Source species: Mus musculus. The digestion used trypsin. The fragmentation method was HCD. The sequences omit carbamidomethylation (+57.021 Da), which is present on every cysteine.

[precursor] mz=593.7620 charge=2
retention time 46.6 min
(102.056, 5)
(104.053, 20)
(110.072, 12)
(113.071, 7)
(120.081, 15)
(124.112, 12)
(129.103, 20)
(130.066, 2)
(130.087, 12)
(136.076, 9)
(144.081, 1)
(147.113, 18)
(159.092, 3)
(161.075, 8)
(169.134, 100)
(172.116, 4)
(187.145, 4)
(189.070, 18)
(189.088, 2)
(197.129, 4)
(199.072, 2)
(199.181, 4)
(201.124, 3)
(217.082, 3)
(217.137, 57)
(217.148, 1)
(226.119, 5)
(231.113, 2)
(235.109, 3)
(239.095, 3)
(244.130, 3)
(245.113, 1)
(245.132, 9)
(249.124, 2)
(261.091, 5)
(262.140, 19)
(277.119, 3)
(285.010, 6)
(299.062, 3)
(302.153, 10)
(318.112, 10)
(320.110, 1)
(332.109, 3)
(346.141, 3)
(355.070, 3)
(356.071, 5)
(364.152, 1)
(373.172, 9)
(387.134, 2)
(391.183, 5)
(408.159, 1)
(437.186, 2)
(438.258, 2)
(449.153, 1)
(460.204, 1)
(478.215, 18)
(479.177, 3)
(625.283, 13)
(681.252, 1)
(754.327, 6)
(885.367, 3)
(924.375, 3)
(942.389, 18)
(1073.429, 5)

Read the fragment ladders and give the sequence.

The precursor at m/z 593.7620, charge 2+, has a neutral mass of 1185.509 Da.

y series, read from the C-terminus, starting from water plus a proton (19.018):
y1 147.113: +128.095 = K
y2 262.140: +115.027 = D
y3 391.183: +129.043 = E
y4 478.215: +87.032 = S
y5 625.283: +147.068 = F
y6 754.327: +129.044 = E
y7 885.367: +131.040 = M
y8 942.389: +57.022 = G
y9 1073.429: +131.040 = M
Spacing between the final y ion and MH+: 113.09 = L/I

b ladder, starting at 1.007 for a proton, read from the N-terminus:
b2 245.132: +244.125 = a gap that could be F + P, or L/I + M
b3 302.153: +57.021 = G

The peptide that matches is IMGMEFSEDK, with a calculated mass of 1185.505 Da. The masses do not tell L from I, so that choice is not read from the ladders.

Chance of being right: 99%
Fragment ions: {"147.113": "y1", "262.140": "y2", "391.183": "y3", "478.215": "y4", "625.283": "y5", "754.327": "y6", "885.367": "y7", "942.389": "y8", "1073.429": "y9", "245.132": "b2", "302.153": "b3", "129.103": "y1-H2O", "130.087": "y1-NH3", "244.130": "y2-H2O", "245.113": "y2-NH3", "373.172": "y3-H2O", "460.204": "y4-H2O", "924.375": "y8-H2O", "217.137": "a2", "161.075": "internal MG-CO", "189.070": "internal MG", "189.088": "internal SE-CO", "199.072": "internal SE-H2O", "217.082": "internal SE", "235.109": "internal FS", "249.124": "internal EF-CO", "261.091": "internal ME", "277.119": "internal EF", "318.112": "internal GME", "320.110": "internal MGM", "332.109": "internal SED", "346.141": "internal EFS-H2O", "364.152": "internal EFS", "408.159": "internal MEF", "449.153": "internal MGME", "479.177": "internal FSED", "102.056": "imm. E", "104.053": "imm. M", "120.081": "imm. F"}